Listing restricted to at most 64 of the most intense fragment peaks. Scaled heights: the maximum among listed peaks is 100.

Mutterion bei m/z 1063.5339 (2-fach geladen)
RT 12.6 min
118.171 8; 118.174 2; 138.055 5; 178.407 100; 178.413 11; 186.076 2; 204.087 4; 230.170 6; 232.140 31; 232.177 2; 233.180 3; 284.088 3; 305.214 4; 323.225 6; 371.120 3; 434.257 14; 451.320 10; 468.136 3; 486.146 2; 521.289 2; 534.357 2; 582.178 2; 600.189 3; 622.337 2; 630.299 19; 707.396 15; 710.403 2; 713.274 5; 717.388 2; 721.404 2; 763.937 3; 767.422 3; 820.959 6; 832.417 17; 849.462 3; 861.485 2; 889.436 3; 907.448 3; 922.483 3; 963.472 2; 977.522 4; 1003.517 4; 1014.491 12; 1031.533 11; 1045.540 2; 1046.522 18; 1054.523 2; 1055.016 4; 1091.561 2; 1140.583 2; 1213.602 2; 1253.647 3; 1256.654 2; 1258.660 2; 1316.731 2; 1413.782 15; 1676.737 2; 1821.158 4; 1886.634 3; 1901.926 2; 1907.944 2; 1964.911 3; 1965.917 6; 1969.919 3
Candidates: {"[TMTpro]-ESTVQGAYGSEDM[Oxidation]K[TMTpro]": 0.90}
Molecular formula: C77[13C]14H146N18[15N]4O33S; Theoretical neutral mass: 2125.0494 Da; Error: +1.8 ppm; Source protein: General transcription factor IIE subunit 1 (GTF2E1, P29083); Position in protein: 283-296; Taxon: Homo sapiens; Neutral mass: 2125.053 Da; Order taken from the database: G6-A7, G9-M13
Peak annotations:
- y(9)-H2O++, 630.299
- b(1), 434.257
- precursor-CH4SO++, 1031.533
- y(1), 451.320
- precursor-NH3++, 1055.016
- b(7), 977.522
- tag ion, 305.214
- y(6)-CH4SO, 922.483
- b(5), 849.462
- precursor-H2O++, 1054.523
- y(2)-CH4SO, 534.357
- b(4), 721.404
- b(3), 622.337
- b(8), 1140.583
- y(9)-CH4SO, 1213.602
- b(2), 521.289

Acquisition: The sample originates from Homo sapiens. Conditions of this sample: strain: HCT116; material: cell lysate; extract: soluble fraction after 48-58 °C heat gradient; multiplexed treatments: water control, O-acetyl-ADP-ribose, ADP-ribose, nicotinamide, NAD, AMP (1 mM each). Digest: trypsin. Which instrument and fragmentation? Orbitrap Fusion Lumos and HCD.